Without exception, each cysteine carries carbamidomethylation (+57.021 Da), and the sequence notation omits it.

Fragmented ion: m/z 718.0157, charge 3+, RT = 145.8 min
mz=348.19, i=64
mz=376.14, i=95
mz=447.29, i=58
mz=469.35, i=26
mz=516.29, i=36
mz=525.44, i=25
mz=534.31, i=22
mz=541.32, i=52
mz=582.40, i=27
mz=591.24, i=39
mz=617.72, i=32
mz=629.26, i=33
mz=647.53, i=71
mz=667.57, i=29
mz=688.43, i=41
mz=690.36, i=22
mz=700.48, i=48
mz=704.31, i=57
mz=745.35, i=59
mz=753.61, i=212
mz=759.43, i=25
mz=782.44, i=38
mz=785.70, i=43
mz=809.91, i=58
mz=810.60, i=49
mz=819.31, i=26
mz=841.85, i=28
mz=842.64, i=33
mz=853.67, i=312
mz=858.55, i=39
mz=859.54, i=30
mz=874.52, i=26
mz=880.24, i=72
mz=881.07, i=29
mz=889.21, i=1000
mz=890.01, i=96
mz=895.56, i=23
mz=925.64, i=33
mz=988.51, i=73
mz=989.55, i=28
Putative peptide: (+26.02)-YWASLGDVFVNDAFGTAHR (high, 85%)
Mods: an acetaldehyde adduct on the N-terminus | Error: +3.7 ppm | Cleavages seen: 11 of 18 | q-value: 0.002 | Protein's organism: Staphylococcus aureus | Neutral mass: 2151.025 Da | Residues the ladder does not order: Y1-W2, V8-V10, G15-R19
Ions assigned:
mz=348.19, i=64, id=a(2)
mz=376.14, i=95, id=b(2)
mz=447.29, i=58, id=b(3)
mz=469.35, i=26, id=unassigned
mz=516.29, i=36, id=b(4)-H2O
mz=525.44, i=25, id=unassigned
mz=534.31, i=22, id=b(4)
mz=541.32, i=52, id=y(5)
mz=582.40, i=27, id=unassigned
mz=591.24, i=39, id=unassigned
mz=617.72, i=32, id=unassigned
mz=629.26, i=33, id=unassigned
mz=647.53, i=71, id=unassigned
mz=667.57, i=29, id=y(12)^2+
mz=688.43, i=41, id=y(6)
mz=690.36, i=22, id=unassigned
mz=700.48, i=48, id=unassigned
mz=704.31, i=57, id=b(6)
mz=745.35, i=59, id=unassigned
mz=753.61, i=212, id=y(14)^2+
mz=759.43, i=25, id=y(7)
mz=782.44, i=38, id=unassigned
mz=785.70, i=43, id=unassigned
mz=809.91, i=58, id=y(15)^2+
mz=810.60, i=49, id=unassigned
mz=819.31, i=26, id=b(7)
mz=841.85, i=28, id=unassigned
mz=842.64, i=33, id=unassigned
mz=853.67, i=312, id=y(16)^2+
mz=858.55, i=39, id=unassigned
mz=859.54, i=30, id=unassigned
mz=874.52, i=26, id=y(8)
mz=880.24, i=72, id=unassigned
mz=881.07, i=29, id=unassigned
mz=889.21, i=1000, id=y(17)^2+
mz=890.01, i=96, id=unassigned
mz=895.56, i=23, id=unassigned
mz=925.64, i=33, id=unassigned
mz=988.51, i=73, id=y(9)
mz=989.55, i=28, id=unassigned

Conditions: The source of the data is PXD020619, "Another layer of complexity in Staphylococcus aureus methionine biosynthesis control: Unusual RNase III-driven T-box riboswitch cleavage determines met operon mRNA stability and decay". The sample comes from Staphylococcus aureus subsp. aureus str. Newman. The protein sample was treated with trypsin for digestion. Fragmentation type: CID. Low-resolution MS/MS; allow 0.5 m/z on fragment masses.